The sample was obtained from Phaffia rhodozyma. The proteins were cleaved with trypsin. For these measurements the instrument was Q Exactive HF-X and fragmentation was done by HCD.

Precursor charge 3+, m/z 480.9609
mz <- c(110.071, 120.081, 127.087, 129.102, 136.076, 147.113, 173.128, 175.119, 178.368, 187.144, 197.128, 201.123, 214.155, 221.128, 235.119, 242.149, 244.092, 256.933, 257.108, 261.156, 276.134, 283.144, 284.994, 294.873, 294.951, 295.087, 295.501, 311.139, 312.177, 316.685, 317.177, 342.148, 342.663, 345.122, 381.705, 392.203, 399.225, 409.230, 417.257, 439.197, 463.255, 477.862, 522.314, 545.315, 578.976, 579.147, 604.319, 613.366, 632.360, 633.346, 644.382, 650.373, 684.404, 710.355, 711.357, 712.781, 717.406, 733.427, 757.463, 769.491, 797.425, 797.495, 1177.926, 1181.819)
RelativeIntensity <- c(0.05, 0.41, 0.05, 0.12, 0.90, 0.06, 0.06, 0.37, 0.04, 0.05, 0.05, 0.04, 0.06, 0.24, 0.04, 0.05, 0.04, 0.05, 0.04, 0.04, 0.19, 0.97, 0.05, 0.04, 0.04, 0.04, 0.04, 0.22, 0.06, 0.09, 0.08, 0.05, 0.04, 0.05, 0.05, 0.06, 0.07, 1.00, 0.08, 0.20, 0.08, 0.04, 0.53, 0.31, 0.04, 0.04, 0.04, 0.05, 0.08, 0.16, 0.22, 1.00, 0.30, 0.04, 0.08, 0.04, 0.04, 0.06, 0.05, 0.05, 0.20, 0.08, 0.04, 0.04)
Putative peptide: IRELTALVQK[GG]R
Est. probability: 0.99
PTMs: a diglycine remnant of ubiquitin on K10
Molecular formula: C62H113N21O18
Precursor mass error: +2.5 ppm
Share of listed intensity explained: 16%
Bond coverage: 6 of 10
From protein: 40S ribosomal protein S3 (A0A0F7SFI7)
Residues: 70-80
Organism: Phaffia rhodozyma
Fragment matches: [(127.087, "b2-17^2"), (175.119, "y1"), (417.257, "y2"), (545.315, "y3"), (613.366, "b5"), (644.382, "y4"), (684.404, "b6"), (757.463, "y5"), (769.491, "a7"), (797.495, "b7")]
Probable second peptide in the scan: YFQLPHR (2+, m/z 480.76): b2 311.139, y2 312.177, y3 409.230, b3 439.197, y4 522.314, y5 650.373